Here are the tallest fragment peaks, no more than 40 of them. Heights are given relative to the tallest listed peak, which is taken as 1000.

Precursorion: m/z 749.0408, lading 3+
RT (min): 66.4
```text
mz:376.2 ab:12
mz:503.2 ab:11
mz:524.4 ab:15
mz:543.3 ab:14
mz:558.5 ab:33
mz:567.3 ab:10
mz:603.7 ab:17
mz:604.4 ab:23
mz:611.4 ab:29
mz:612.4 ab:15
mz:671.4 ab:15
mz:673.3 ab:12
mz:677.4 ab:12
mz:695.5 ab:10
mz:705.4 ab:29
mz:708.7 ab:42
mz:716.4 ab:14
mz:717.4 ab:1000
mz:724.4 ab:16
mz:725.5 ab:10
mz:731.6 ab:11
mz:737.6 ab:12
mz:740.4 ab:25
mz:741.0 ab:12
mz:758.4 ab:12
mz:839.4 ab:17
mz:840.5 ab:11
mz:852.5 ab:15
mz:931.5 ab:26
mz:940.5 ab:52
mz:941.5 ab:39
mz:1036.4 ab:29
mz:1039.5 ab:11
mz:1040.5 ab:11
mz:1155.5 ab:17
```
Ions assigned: 611.4 y(5), 940.5 y(8) +TDI, 1036.4 b(18)(2+), 740.4 b(6)-H2O, 612.4 y(5) isotope, 941.5 y(8) isotope
Proposed sequence: [TMT6plex]-PTDGASSSNC[Carbamidomethyl]VTDISHLVR
ID confidence: 0.90
PTMs: a TMT 6/10/11-plex tag on the N-terminus and carbamidomethylation on C10
Molecular formula: C89[13C]4H154N27[15N]O34S
Precursor error: -0.1 ppm
Backbone bonds with an ion: 3 of 18
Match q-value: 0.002
Protein match: Nuclear autoantigenic sperm protein (NASP, P49321)
Location: 699-717
Measured neutral mass: 2244.101 Da
Order taken from the database: P1-V11, T12-I14, S15-V18

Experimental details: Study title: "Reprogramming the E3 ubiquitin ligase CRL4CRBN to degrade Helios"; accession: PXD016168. The origin of the sample is Homo sapiens. Experimental condition: run type: fraction series; strain: Jurkat; material: cells; health: T-cell acute lymphoblastic leukemia cell line; time: 4 hours; tmt channels: vehicle (DMSO) x3, ALV1 1 µM, ALV2 1 µM; fraction: 4. Digest: trypsin. Mass spectrometer Orbitrap Fusion Lumos, fragmentation CID. Low-resolution MS/MS; allow 0.5 m/z on fragment masses.